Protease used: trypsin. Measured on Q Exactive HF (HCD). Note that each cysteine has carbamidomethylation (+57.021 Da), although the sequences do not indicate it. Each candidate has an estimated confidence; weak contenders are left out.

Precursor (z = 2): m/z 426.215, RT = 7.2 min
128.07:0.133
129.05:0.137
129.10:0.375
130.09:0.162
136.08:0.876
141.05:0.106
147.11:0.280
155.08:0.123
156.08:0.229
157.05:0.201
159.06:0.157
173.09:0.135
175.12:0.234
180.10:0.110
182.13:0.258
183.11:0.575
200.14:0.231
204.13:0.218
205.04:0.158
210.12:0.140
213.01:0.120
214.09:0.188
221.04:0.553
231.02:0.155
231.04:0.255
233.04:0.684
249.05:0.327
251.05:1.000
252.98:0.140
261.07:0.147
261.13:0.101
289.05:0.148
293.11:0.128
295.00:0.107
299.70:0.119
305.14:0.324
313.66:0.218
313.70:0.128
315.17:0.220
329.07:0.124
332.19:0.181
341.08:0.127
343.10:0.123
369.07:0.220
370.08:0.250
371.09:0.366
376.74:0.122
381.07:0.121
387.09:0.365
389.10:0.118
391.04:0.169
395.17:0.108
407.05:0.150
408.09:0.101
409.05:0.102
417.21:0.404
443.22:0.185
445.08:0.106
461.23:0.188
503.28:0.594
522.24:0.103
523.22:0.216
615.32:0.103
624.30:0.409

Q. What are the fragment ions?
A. y(1) 147.11; y(2) 204.13; y(3) 332.19; y(4) 461.23; y(5) 624.30; y(1)-H2O 129.10; y(1)-NH3 130.09; y(3)-NH3 315.17; y(4)-H2O 443.22; b(2)-H2O 210.12; a(2) 200.14; precursor-H2O 2+ 417.21; imm(Y) 136.08

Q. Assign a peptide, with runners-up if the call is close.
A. QVYEQGK [high]

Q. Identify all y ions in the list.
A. y1, y2, y3, y4 and y5.

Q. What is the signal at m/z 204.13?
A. The peak at m/z 204.13 comes from y(2), that is, the last 2 residues (GK), charge 1+.

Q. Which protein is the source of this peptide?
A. Activin receptor type-1 (ACVR1, Q04771), residues 72 to 78.